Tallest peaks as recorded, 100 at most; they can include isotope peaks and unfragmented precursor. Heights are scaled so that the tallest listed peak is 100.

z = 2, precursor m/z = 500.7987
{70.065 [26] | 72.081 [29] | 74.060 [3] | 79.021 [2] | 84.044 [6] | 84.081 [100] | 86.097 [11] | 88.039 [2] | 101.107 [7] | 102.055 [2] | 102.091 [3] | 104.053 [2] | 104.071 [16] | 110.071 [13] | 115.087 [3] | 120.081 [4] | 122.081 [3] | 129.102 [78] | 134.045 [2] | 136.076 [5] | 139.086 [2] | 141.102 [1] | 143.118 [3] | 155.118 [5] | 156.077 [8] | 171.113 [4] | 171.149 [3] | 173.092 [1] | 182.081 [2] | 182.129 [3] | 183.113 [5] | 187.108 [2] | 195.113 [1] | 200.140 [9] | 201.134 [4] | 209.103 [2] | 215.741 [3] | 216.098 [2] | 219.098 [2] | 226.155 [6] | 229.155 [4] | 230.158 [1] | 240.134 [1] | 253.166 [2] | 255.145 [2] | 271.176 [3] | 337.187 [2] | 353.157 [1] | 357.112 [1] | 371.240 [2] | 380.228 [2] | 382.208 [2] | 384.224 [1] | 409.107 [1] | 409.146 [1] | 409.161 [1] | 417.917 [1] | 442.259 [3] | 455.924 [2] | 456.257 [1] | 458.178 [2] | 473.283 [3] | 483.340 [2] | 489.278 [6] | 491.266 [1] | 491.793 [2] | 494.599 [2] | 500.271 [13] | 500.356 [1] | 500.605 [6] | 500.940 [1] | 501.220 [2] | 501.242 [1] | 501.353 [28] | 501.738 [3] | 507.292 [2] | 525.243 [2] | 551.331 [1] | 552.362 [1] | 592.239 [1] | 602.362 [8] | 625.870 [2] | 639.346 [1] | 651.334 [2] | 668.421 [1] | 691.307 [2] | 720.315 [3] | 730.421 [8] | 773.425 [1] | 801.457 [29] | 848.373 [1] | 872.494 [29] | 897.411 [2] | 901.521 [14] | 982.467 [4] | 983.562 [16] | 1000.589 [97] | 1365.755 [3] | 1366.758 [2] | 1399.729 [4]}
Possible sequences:
- KAAQIRSQV: 0.99
PTMs: none; Chemical formula: C42H77N15O13; Calculated monoisotopic mass: 999.5825 Da; Precursor error: +0.3 ppm; Share of listed intensity explained: 49%; From protein: Amyloid-beta precursor protein (APP, P05067); Residues: 522-530
Peak assignments: 72.08 -> V immonium | 84.04 -> Q-NH3 immonium | 84.08 -> K-NH3 immonium | 86.10 -> L/I immonium | 101.11 -> a1 | 182.13 -> b2-H2O | 183.11 -> b2-NH3 | 200.14 -> b2 | 253.17 -> b3-H2O | 271.18 -> b3 | 382.21 -> b4-NH3 | 384.22 -> internal-AAQI | 442.26 -> b8++ | 489.28 -> y4 | 491.79 -> prec-H2O++ | 602.36 -> y5 | 668.42 -> b6 | 730.42 -> y6 | 801.46 -> y7 | 872.49 -> y8 | 1000.59 -> prec

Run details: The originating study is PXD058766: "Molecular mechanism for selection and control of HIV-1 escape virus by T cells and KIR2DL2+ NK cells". The study's record names Homo sapiens and Human immunodeficiency virus 1. Sample details: strain: CD4.221-C*12:02; material: B lymphoblastoid cells; treatment: HIV-1 NL4-3 PolV472A infection; genotype: virus Pol V472A mutant; time: 3 days post infection; extract: HLA class I peptides (W6/32 immunoprecipitation); fraction: odd fraction pool. No protease digestion was performed before the peptides were measured. Spectrometer: Q Exactive HF.